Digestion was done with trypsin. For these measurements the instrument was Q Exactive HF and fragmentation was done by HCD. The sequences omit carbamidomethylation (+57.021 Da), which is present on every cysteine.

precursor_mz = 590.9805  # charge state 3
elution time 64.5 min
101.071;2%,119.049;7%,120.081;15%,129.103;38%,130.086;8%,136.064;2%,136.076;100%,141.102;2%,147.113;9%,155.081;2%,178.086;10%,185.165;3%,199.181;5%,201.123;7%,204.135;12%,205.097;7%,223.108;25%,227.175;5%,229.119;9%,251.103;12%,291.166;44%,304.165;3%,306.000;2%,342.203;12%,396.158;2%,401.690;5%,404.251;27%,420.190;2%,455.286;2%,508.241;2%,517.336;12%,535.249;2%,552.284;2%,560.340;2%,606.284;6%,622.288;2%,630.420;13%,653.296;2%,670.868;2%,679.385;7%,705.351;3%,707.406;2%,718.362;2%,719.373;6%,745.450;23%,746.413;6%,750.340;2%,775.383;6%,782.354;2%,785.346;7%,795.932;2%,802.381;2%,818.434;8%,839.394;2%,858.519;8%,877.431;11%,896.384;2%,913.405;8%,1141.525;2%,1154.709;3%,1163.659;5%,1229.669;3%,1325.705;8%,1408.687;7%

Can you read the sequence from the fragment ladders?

The precursor m/z of 590.9805 at charge 3+ translates to a neutral mass of 1769.920 Da.

y series (read from the C-terminus; start 19.018, water plus a proton):
y1 147.113: +128.095 = K
y2 204.135: +57.022 = G
y3 291.166: +87.031 = S
y4 404.251: +113.085 = L/I
y5 517.336: +113.085 = L/I
y6 630.420: +113.084 = L/I
y7 745.450: +115.030 = D
y8 858.519: +113.069 = L/I
y? 1229.669: +371.150 = an unassigned stretch
Final y -> MH+: 541.26 = an unassigned stretch

b series, N-terminal end first, starting from the mass of a proton (1.007):
b2 251.103: +250.096 = maybe S + Y; order not shown
b? 785.346: +534.243 = an unassigned stretch
b? 913.405: +128.059 = Q
b? 1141.525: +228.120 = maybe D + L/I, or E + V; order not shown

From b 251.103, y 1229.669 and the neutral mass: 291.16 = maybe K + Y; order not shown
From b 785.346, y 1229.669 and the neutral mass: 243.08 = maybe D + Q, or E + N; order not shown

Reading, N- to C-terminus: [gap 250.096][gap 291.16][gap 243.08]QLDLLLSGK (unresolved stretches are given as masses). I and L are not distinguished.

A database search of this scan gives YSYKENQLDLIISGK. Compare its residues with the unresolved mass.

Gap 250.096 -> YS (250.095)
Gap 291.16 -> YK (291.158)
Gap 243.08 -> EN (243.086)
Calculated mass 1769.920 Da; observed 1769.920 Da.

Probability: 99%
Fragment ions:
  147.113 y1
  204.135 y2
  291.166 y3
  404.251 y4
  517.336 y5
  630.420 y6
  745.450 y7
  858.519 y8
  1229.669 y11
  679.385 y12^2
  251.103 b2
  785.346 b6
  913.405 b7
  1141.525 b9
  129.103 y1-H2O
  130.086 y1-NH3
  670.868 y12-NH3^2
  795.932 y14-NH3^2
  396.158 b3-H2O
  653.296 b5-H2O
  896.384 b7-NH3
  223.108 a2
  199.181 LI-CO internal
  201.123 IS internal
  227.175 LI internal
  229.119 LD internal
  342.203 LDL internal
  455.286 LDLI internal
  508.241 SYKE internal
  535.249 YKEN internal
  101.071 Q immonium
  136.076 Y immonium